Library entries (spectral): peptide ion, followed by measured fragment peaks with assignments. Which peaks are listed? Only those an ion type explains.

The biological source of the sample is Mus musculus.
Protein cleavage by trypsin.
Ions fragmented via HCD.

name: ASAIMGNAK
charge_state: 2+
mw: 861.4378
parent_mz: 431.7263
mz_values: [104.053, 129.102, 130.086, 131.082, 141.066, 147.113, 157.134, 159.076, 172.072, 185.129, 186.088, 189.069, 200.139, 212.103, 217.137, 218.150, 230.114, 243.108, 245.131, 254.150, 272.160, 303.112, 315.166, 332.192, 372.188, 374.149, 389.214, 503.227, 520.255, 616.310, 633.339, 704.375, 791.406]
intensity_values: [19, 34, 16, 71, 31, 29, 51, 43, 8, 15, 3, 3, 7, 59, 14, 29, 14, 9, 4, 6, 7, 32, 10, 18, 13, 20, 62, 9, 100, 2, 35, 17, 3]
assignment: ["Imm-M", "y1-H2O", "y1-NH3", "a2", "b2-H2O", "y1", "int(AI-CO)", "b2", "int(GN)", "int(AI)", "int(NA)", "int(MG)", "y2-H2O", "b3-H2O", "int(IM-CO)", "y2", "b3", "int(GNA)", "int(IM)", "int(SAI-H2O)", "int(SAI)", "int(MGN)", "y3-NH3", "y3", "y4-NH3", "int(MGNA)", "y4", "y5-NH3", "y5", "y6-NH3", "y6", "y7", "y8"]
Confidence in the match: firm

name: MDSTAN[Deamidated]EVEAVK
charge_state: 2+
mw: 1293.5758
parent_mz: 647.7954
mz_values: [102.055, 104.053, 129.102, 130.086, 147.113, 161.092, 171.077, 189.087, 201.087, 203.067, 217.082, 219.080, 229.064, 229.119, 245.077, 246.181, 247.075, 300.155, 316.096, 316.114, 317.218, 334.106, 344.145, 415.184, 417.141, 428.250, 446.261, 473.187, 545.329, 674.372, 789.399, 860.436, 961.486, 1048.517, 1163.542]
intensity_values: [6, 100, 22, 19, 38, 16, 31, 9, 8, 9, 15, 52, 5, 19, 24, 25, 96, 27, 22, 10, 39, 25, 16, 9, 8, 11, 35, 13, 37, 37, 96, 70, 16, 26, 16]
assignment: ["Imm-E", "Imm-M", "y1-H2O", "y1-NH3", "y1", "int(ST-CO)", "int(ST-H2O)", "int(ST)", "int(EA)", "int(DS)", "int(N[Deamidated]E-CO)", "a2", "b2-H2O", "int(EV)", "int(N[Deamidated]E)", "y2", "b2", "int(VEA)", "b3-H2O", "int(AN[Deamidated]E)", "y3", "b3", "int(N[Deamidated]EV)", "int(AN[Deamidated]EV)", "b4-H2O", "y4-H2O", "y4", "int(N[Deamidated]EVE)", "y5", "y6", "y7", "y8", "y9", "y10", "y11"]
Confidence in the match: firm

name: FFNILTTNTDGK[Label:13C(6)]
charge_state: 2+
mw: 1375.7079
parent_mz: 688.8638
mz_values: [120.081, 135.123, 153.134, 200.140, 210.155, 216.099, 228.134, 262.120, 267.150, 295.145, 325.183, 375.205, 409.188, 426.231, 522.265, 540.267, 641.318, 724.355, 742.368, 855.457]
intensity_values: [100, 3, 4, 12, 13, 4, 5, 11, 38, 23, 4, 3, 20, 5, 3, 4, 12, 3, 20, 18]
assignment: ["Imm-F", "y1-H2O", "y1", "int(NI-CO)", "y2", "int(TN)", "int(NI)", "int(FN)", "a2", "b2", "y3", "int(FNI)", "b3", "y4", "b4", "y5", "y6", "y7-H2O", "y7", "y8"]
Confidence in the match: firm

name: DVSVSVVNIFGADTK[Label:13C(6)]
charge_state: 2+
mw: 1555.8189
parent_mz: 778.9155
mz_values: [120.081, 135.122, 136.106, 153.133, 187.108, 214.118, 215.103, 254.181, 274.140, 284.124, 302.135, 327.202, 497.266, 644.333, 871.458, 970.531, 1156.623]
intensity_values: [10, 9, 6, 5, 100, 5, 39, 8, 9, 47, 16, 6, 18, 7, 17, 10, 23]
assignment: ["Imm-F", "y1-H2O", "y1-NH3", "y1", "a2", "int(VN)", "b2", "y2", "a3", "b3-H2O", "b3", "int(VNI)", "y5", "y6", "y8", "y9", "y11"]
Confidence in the match: firm